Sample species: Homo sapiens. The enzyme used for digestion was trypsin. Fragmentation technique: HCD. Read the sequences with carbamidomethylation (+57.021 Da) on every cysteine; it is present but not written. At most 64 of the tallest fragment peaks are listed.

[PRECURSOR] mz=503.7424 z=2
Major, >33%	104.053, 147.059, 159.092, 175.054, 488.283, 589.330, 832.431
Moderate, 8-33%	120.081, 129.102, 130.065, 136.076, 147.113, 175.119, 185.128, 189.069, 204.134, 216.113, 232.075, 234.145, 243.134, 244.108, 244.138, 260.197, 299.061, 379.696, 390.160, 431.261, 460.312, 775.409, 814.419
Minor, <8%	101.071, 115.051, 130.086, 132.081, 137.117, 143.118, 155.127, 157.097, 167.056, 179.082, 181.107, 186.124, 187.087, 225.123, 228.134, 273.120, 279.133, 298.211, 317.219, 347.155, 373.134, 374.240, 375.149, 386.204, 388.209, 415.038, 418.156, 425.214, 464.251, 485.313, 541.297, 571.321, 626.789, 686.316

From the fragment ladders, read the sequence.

The neutral mass of the precursor (m/z 503.7424, 2+) is 1005.470 Da.

y ions read from the C-terminal end; the starting point is water plus a proton (19.018):
y1 147.113: +128.095 = K
y2 204.134: +57.021 = G
y3 317.219: +113.085 = L/I
y4 374.240: +57.021 = G
y5 431.261: +57.021 = G
y6 488.283: +57.022 = G
y7 589.330: +101.047 = T
y8 775.409: +186.079 = W
y9 832.431: +57.022 = G
From the last y ion to the intact peptide (MH+): 174.05 = maybe S + S

From the N-terminus, the b series, with one proton (1.007) as its origin:
b? 175.054: +174.047 = maybe S + S
b? 232.075: +57.021 = G
b? 418.156: +186.081 = W

Putting the steps together: <174.047>GWTGGGLGK. This is not a full sequence. I and L are not distinguished.

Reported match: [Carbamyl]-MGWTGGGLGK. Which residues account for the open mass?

[Carbamyl]-M weighs 174.046, for the gap of 174.047.
Peptide mass: 1005.470 Da (calculated).

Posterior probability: 99%
Peak identities:
mz,ion
104.053,immonium M
115.051,GG internal
129.102,y1-18
130.086,y1-17
147.059,a1
147.113,y1
159.092,immonium W
175.054,b1
186.124,y2-18
204.134,y2
216.113,GW-28 internal
228.134,GGL internal
232.075,b2
244.108,GW internal
273.120,TGGG internal
317.219,y3
374.240,y4
379.696,y8-17^2
388.209,y8^2
390.160,a3
418.156,b3
431.261,y5
488.283,y6
571.321,y7-18
589.330,y7
775.409,y8
814.419,y9-18
832.431,y9